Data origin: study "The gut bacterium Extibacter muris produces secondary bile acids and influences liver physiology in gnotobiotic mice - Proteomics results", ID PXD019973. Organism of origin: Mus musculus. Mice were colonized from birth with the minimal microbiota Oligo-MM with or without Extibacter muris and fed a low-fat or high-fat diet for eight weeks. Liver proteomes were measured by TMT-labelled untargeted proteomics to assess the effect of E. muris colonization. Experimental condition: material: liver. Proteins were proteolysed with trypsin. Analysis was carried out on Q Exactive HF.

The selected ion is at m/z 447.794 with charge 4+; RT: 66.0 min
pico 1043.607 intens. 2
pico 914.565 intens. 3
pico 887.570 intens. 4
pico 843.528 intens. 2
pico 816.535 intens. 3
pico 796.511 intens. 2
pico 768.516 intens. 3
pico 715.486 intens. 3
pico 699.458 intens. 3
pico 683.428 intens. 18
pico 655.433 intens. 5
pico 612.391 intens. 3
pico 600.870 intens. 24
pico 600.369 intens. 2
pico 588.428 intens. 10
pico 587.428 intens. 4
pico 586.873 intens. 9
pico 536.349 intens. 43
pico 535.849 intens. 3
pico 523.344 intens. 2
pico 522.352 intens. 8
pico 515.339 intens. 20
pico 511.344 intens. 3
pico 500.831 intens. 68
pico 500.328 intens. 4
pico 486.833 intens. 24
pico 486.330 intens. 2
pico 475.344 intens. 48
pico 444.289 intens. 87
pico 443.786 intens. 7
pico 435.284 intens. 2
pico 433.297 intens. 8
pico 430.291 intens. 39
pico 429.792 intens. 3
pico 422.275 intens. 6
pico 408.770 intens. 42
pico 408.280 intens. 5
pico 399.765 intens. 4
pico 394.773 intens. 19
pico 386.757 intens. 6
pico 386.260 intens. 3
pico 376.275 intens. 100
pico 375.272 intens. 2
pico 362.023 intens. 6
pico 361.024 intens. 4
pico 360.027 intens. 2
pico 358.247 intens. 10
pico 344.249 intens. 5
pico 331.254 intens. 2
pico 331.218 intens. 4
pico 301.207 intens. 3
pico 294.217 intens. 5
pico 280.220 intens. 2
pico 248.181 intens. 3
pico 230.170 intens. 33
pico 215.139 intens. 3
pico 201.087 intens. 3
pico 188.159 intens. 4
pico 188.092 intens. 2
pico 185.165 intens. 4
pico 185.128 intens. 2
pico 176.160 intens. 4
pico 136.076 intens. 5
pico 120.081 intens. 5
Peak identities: 185.13 internal AL | 201.09 internal AE | 230.17 tag ion | 294.22 b1(2+) | 358.25 b2(2+) | 376.28 y1 | 399.77 b3-18(2+) | 408.77 b3(2+) | 435.28 b4-18(2+) | 444.29 b4(2+) | 475.34 y2 | 500.83 b5(2+) | 536.35 b6(2+) | 587.43 b1 | 588.43 y3 | 600.87 b7(2+) | 699.46 y4-18 | 715.49 b2 | 816.54 b3 | 887.57 b4
Top candidate: [TMT6plex]-K[TMT6plex]QTALAELVK[TMT6plex], probability 0.99
Calculated monoisotopic mass: 1787.1489 Da
Bond coverage: 9 of 9
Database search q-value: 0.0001
Protein: Albumin (Alb, P07724)
Organism: Mus musculus
Precursor neutral mass: 1787.147 Da
Residues whose order the peaks leave open: none